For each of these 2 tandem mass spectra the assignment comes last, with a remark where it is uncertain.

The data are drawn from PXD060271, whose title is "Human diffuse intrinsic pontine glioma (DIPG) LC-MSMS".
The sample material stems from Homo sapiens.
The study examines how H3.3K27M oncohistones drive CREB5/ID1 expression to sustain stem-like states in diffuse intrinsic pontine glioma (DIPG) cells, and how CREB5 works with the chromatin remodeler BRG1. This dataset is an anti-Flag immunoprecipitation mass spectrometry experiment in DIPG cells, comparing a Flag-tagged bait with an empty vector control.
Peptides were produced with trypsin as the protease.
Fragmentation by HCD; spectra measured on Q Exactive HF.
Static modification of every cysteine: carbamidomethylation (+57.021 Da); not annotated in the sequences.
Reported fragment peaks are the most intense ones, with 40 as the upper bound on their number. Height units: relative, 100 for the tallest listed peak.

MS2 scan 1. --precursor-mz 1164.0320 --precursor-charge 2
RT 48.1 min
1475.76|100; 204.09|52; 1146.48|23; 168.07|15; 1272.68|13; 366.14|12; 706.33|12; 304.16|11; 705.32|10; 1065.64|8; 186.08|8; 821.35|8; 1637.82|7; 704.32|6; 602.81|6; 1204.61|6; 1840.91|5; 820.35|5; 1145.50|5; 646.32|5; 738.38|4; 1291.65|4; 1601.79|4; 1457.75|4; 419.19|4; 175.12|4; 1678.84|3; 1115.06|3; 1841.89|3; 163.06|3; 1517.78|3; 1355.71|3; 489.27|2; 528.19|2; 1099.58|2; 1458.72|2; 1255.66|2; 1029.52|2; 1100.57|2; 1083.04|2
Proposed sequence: not identified

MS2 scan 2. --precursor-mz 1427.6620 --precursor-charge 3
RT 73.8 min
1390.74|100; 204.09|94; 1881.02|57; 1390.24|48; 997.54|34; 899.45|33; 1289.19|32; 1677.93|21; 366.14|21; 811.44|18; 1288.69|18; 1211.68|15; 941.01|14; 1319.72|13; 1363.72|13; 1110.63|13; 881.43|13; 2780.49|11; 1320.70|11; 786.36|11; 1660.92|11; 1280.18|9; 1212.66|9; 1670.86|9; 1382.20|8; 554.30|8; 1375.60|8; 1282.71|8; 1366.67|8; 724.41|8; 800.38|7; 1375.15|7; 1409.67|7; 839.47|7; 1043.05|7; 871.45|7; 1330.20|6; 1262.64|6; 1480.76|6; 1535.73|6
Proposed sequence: GVVTDEQGIPIAN[Glycan:HexNAc2Hex8]ATISVSGINHGVK with an M+2 precursor
ID confidence: 90%
Could also be: none close
Taxon: Homo sapiens
Residues whose order the peaks leave open: G1-G8, P10-N13, S17-V18, G20-I21, N22-K26
Interpreted peaks: 1390.74 Y1^2+ isotope, 204.09 HexNAc oxonium, 1390.24 Y1^2+, 997.54 y10, 899.45 b9, 1289.19 Y0^2+ isotope, 1677.93 y17, 366.14 HexHexNAc oxonium, 811.44 y8, 1288.69 Y0^2+, 1211.68 y12, 1110.63 y11, 881.43 b9-H2O, 786.36 b8, 554.30 y5, 1282.71 y13, 724.41 y7, 839.47 y17^2+, 871.45 a9